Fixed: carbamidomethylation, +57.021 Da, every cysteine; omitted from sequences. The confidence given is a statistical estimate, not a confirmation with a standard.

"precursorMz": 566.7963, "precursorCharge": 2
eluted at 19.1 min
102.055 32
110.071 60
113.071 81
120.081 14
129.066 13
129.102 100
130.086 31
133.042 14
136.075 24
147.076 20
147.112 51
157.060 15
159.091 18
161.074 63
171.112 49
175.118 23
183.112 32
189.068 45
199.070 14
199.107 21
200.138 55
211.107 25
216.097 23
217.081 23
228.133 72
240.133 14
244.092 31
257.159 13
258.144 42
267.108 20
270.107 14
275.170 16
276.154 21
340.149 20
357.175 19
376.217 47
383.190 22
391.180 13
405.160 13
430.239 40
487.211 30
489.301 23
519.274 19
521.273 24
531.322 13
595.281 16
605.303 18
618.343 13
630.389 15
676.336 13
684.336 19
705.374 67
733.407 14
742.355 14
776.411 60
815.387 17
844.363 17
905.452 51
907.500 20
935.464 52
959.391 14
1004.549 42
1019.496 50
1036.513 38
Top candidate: INEASELTQK
Match confidence: confident, 99%
PTMs: none
Elemental formula: C47H81N13O19
Calculated mass: 1131.5772 Da
Precursor mass error: +0.8 ppm
Share of listed intensity explained: 41%
Bonds covered: 9 of 9
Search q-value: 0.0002
Protein: Cilia- and flagella-associated protein 58-like (LOC116308428, A0A6P8J4W9)
Measured neutral mass: 1131.578 Da
Order taken from the database: none
Peak identities: 147.112 [y1]; 275.170 [y2]; 376.217 [y3]; 489.301 [y4]; 618.343 [y5]; 705.374 [y6]; 776.411 [y7]; 905.452 [y8]; 1019.496 [y9]; 228.133 [b2]; 357.175 [b3]; 129.102 [y1-H2O]; 130.086 [y1-NH3]; 257.159 [y2-H2O]; 258.144 [y2-NH3]; 211.107 [b2-NH3]; 340.149 [b3-NH3]; 200.138 [a2]; 102.055 [imm. E]

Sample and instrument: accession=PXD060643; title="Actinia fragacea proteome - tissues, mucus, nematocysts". The sample analysed here came from Actinia fragacea. Sample conditions: extract: SDT buffer protein extract, trypsin digest. Digestion enzyme: trypsin. The mass spectrometer used for acquisition was Q Exactive HF.